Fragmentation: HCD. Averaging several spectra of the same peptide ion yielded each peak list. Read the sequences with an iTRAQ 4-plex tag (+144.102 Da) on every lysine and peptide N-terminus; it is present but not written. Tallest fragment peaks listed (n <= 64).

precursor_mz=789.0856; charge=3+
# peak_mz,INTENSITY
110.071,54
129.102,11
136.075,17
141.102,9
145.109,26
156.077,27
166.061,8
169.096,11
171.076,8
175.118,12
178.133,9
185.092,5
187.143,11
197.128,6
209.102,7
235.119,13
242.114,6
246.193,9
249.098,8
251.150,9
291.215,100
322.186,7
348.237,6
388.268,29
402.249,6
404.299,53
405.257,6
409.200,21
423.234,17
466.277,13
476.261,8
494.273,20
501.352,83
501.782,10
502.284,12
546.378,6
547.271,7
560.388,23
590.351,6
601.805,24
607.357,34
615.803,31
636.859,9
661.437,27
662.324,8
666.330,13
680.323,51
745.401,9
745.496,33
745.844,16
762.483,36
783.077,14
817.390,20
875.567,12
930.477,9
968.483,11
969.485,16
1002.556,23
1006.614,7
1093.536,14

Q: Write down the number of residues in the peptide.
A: 18 amino acid residues.

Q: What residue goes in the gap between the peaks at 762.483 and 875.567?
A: Observed 113.084, residue mass 113.084, matched to leucine or isoleucine (L/I).

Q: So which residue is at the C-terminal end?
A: K = lysine.

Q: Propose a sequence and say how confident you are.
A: TREGNDLYHEMITTGVIK, probability 99%

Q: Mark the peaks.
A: y(1) 291.22; y(2) 404.30; y(4) 560.39; y(5) 661.44; y(6) 762.48; y(7) 875.57; y(8) 1006.61; y(10)^2 636.86; b(6) 817.39; b(6)^2 409.20; b(7) 930.48; b(8) 1093.54; b(8)^2 547.27; b(9)^2 615.80; b(10)^2 680.32; b(11)^2 745.84; precursor-18^3 783.08; imm H 110.07; imm Y 136.08; tag ion 145.11

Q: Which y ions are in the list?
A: y1, y2, y4, y5, y6, y7, y8 and y10.